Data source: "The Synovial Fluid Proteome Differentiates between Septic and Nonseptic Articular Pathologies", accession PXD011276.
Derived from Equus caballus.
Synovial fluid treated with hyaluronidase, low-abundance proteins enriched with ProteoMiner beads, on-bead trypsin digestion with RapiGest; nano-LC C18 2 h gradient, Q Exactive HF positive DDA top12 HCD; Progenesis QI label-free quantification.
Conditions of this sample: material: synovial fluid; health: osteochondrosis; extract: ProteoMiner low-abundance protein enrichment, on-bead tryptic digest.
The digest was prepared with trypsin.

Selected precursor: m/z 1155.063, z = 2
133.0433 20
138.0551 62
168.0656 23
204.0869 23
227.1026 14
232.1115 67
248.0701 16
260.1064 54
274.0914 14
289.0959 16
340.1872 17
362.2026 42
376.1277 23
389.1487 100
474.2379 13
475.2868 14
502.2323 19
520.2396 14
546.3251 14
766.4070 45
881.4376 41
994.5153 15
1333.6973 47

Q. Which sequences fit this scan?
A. C[Carbamidomethyl]VEISC[Carbamidomethyl]QVPEILN[Deamidated]GYAISQK
Confidence: almost certain, 99%

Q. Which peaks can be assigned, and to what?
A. 133.04 = a1; 227.10 = internal PE; 232.11 = a2; 248.07 = internal SC[Carbamidomethyl]; 260.11 = b2; 289.10 = internal C[Carbamidomethyl]Q; 340.19 = internal PEI; 362.20 = y3; 376.13 = internal SC[Carbamidomethyl]Q; 389.15 = b3; 474.24 = a4; 475.29 = y4; 502.23 = b4; 546.33 = y5; 766.41 = y7; 881.44 = y8; 994.52 = y9; 1333.70 = y12

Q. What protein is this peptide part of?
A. Complement factor H (CFH, F7E3H8), residues 213 to 232.

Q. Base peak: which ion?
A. The ion b3 accounts for m/z 389.1487: the first 3 residues (CVE), charge 1+.

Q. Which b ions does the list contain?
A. b2, b3 and b4.